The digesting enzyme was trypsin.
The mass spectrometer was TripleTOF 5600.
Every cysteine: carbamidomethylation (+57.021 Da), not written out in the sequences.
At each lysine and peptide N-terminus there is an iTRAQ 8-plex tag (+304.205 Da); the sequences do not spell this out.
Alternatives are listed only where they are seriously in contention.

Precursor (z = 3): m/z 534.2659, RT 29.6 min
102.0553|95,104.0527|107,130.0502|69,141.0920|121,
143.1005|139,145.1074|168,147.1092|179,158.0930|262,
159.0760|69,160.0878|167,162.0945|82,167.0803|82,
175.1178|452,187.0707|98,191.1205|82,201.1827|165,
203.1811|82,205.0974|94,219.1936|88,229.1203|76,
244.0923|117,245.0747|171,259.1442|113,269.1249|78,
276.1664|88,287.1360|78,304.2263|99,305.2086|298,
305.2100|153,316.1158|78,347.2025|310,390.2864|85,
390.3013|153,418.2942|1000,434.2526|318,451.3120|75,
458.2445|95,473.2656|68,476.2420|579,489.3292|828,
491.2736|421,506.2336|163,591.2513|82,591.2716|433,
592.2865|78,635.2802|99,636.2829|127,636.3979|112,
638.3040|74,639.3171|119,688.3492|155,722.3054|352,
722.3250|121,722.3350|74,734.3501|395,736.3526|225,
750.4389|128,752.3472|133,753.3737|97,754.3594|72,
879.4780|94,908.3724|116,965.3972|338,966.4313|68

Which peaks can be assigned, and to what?
- y1 +R, 175.1178
- y2 +T, 276.1664
- y3 +A, 347.2025
- y4 +E, 476.2420
- y5 +D, 591.2716
- y6 +M, 722.3054
- y8 +GE, 908.3724
- y9 +G, 965.3972
- b1 +I, 418.2942
- b2 +A, 489.3292
- b3 +F, 636.3979
- b5 +GG, 750.4389
- b6 +E, 879.4780
- y1-NH3, 158.0930
- y2-NH3, 259.1442
- y5-H2O^2, 287.1360
- a1, 390.3013
- internal GE-CO, 159.0760
- internal GE, 187.0707
- internal FG, 205.0974
- internal GGE, 244.0923
- internal DE, 245.0747
- E immonium, 102.0553
- M immonium, 104.0527
- tag ion, 305.2100

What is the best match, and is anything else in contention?
IAFGGEMDEATR
Estimated confidence: 99%

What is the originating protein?
Aldehyde dehydrogenase family 3 member A2 (Aldh3a2, P47740), residues 300 to 311; it is shared, with other genes numbering 2.

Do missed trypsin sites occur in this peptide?
Count: 0.

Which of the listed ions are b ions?
b1, b2, b3, b5 and b6.

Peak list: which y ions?
y1, y2, y3, y4, y5, y6, y8 and y9.